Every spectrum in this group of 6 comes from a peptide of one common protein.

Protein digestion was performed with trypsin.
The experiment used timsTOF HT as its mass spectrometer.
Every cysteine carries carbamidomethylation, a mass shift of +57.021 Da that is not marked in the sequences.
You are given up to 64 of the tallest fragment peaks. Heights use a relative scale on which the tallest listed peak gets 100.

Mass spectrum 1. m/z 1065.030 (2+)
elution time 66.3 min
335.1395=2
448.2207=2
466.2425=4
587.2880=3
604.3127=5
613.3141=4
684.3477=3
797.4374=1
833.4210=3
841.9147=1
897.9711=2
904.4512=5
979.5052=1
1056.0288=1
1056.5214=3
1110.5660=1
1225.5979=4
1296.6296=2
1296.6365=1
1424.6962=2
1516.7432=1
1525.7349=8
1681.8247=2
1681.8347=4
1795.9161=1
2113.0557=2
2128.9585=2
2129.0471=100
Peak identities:
y3: 466.2425
y4: 613.3141
y5: 684.3477
y6: 797.4374
y9: 1110.5660
y10: 1225.5979
y11: 1296.6365
y12: 1424.6962
y13: 1525.7349
y15: 1681.8247
y16++: 897.9711
y17++: 979.5052
b3: 335.1395
b4: 448.2207
b6: 604.3127
b8: 833.4210
b9: 904.4512
b15: 1516.7432
b6-NH3: 587.2880
precursor-H2O++: 1056.0288
precursor-NH3++: 1056.5214
precursor: 2129.0471
Shortlist: {"GNYIGVTQAN(deam)GQQLAFYQR": "98%"}

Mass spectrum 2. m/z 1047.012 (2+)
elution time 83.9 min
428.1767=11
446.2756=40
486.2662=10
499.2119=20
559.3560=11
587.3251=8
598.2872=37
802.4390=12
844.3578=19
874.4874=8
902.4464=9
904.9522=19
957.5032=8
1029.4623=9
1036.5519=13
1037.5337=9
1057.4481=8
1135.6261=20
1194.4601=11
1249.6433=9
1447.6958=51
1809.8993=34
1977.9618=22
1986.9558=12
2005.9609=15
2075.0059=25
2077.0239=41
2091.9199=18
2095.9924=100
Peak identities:
y3: 446.2756
y4: 559.3560
y6: 802.4390
y8: 1036.5519
y9: 1135.6261
y10: 1249.6433
b5: 428.1767
b6: 499.2119
b7: 598.2872
b9: 844.3578
b11: 1057.4481
a11: 1029.4623
Shortlist: {"GGPTDAVDMNVYANEIWLK": "99%"}

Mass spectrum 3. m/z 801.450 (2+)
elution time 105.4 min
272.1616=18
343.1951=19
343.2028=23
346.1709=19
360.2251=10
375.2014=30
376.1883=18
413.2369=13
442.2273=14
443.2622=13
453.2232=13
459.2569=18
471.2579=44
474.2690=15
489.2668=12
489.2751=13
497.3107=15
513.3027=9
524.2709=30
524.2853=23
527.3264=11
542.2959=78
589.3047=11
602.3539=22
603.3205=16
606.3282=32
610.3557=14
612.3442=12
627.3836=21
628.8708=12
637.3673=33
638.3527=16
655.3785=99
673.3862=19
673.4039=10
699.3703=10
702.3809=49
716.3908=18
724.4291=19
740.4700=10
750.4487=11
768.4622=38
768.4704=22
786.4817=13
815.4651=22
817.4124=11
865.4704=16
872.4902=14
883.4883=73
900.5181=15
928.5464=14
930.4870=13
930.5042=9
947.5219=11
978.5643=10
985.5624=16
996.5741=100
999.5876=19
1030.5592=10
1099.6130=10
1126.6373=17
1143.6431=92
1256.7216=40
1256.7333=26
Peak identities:
y3: 346.1709
y4: 459.2569
y5: 606.3282
y8: 947.5219
b3: 272.1616
b4: 343.1951
b5: 471.2579
b6: 542.2959
b7: 655.3785
b8: 768.4622
b9: 883.4883
b10: 996.5741
b11: 1143.6431
b12: 1256.7216
y4-NH3: 442.2273
y5-NH3: 589.3047
y6-NH3: 702.3809
y7-NH3: 817.4124
y8-NH3: 930.4870
b6-H2O: 524.2853
b7-H2O: 637.3673
b7-NH3: 638.3527
b8-H2O: 750.4487
b9-H2O: 865.4704
b10-H2O: 978.5643
a5: 443.2622
a7: 627.3836
a8: 740.4700
int. FLN: 375.2014
int. DLF: 376.1883
int. ALLD: 413.2369
int. FLNV: 474.2690
int. LDLF: 489.2751
Shortlist: {"SAIAQALLDLFLNVN": "99%"}

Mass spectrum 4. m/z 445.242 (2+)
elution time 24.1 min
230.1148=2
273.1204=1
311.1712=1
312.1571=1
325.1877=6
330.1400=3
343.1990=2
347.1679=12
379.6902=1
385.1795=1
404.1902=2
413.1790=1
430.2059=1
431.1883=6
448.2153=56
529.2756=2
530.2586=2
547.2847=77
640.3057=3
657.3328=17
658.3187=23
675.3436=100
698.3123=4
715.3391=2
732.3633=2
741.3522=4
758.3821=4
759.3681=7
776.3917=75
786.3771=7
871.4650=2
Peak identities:
y3: 347.1679
y4: 448.2153
y5: 547.2847
y6: 675.3436
y7: 776.3917
b3: 343.1990
y2-NH3: 273.1204
y3-NH3: 330.1400
y4-H2O: 430.2059
y4-NH3: 431.1883
y5-H2O: 529.2756
y5-NH3: 530.2586
y6-H2O: 657.3328
y6-NH3: 658.3187
y7-H2O: 758.3821
y7-NH3: 759.3681
y7-H2O++: 379.6902
b3-H2O: 325.1877
int. TQ: 230.1148
Shortlist: {"ITQVTGDR": "99%"}

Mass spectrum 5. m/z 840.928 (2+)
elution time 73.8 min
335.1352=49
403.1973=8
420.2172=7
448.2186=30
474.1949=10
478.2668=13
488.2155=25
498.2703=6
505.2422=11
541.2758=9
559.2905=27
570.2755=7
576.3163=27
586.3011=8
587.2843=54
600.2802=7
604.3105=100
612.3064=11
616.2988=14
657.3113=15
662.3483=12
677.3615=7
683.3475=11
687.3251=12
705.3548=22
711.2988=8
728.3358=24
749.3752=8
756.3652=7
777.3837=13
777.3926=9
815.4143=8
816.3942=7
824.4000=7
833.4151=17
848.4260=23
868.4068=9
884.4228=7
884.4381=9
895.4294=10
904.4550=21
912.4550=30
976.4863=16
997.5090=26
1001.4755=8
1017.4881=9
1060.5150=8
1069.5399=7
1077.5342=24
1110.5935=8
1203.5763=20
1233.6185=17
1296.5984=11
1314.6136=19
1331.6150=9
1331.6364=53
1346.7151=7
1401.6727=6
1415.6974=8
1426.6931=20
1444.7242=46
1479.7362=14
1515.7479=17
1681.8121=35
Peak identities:
y4: 478.2668
y7: 777.3926
y8: 848.4260
y9: 976.4863
y10: 1077.5342
y12: 1233.6185
y13: 1346.7151
b3: 335.1352
b4: 448.2186
b5: 505.2422
b6: 604.3105
b7: 705.3548
b8: 833.4151
b9: 904.4550
b12: 1203.5763
b13: 1331.6364
b14: 1444.7242
b15: 1515.7479
y10-NH3: 1060.5150
b5-NH3: 488.2155
b6-H2O: 586.3011
b6-NH3: 587.2843
b8-H2O: 815.4143
b8-NH3: 816.3942
b10-NH3: 1001.4755
b13-NH3: 1314.6136
a6: 576.3163
a7: 677.3615
Shortlist: {"GNYIGVTQANGQQLAF": "99%"}

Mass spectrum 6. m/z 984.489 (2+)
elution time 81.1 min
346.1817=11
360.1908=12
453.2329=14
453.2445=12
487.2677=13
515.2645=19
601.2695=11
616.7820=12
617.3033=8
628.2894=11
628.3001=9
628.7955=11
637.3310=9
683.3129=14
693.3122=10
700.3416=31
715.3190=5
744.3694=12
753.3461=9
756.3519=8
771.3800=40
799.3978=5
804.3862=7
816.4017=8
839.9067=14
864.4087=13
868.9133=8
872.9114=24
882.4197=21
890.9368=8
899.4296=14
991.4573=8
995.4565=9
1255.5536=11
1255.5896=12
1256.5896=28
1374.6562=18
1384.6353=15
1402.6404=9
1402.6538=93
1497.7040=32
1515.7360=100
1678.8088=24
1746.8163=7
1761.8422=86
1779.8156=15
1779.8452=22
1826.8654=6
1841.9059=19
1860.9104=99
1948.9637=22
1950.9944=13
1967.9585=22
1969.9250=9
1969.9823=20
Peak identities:
y4: 453.2329
b5: 515.2645
b7: 700.3416
b8: 771.3800
b9: 899.4296
b12: 1255.5896
b13: 1402.6538
b14: 1515.7360
b15: 1678.8088
b16: 1779.8452
b7-NH3: 683.3129
b9-NH3: 882.4197
b10-H2O: 995.4565
b13-H2O: 1384.6353
b14-H2O: 1497.7040
b16-H2O: 1761.8422
b17-H2O: 1860.9104
a5: 487.2677
a13: 1374.6562
precursor: 1967.9585
Shortlist: {"AVSAWNAAQNNQFIYTVA": "99%"}

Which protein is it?
Uncharacterized protein (A0A6M4B9K2, Pseudomonas phage).

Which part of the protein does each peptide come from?
AVSAWNAAQNNQFIYTVA (217-234), GNYIGVTQANGQQLAF (315-330), GNYIGVTQANGQQLAFYQR (315-333), GGPTDAVDMNVYANEIWLK (338-356), SAIAQALLDLFLNVN (357-371), ITQVTGDR (414-421).

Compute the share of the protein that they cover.
79 of 475 residues covered (17%).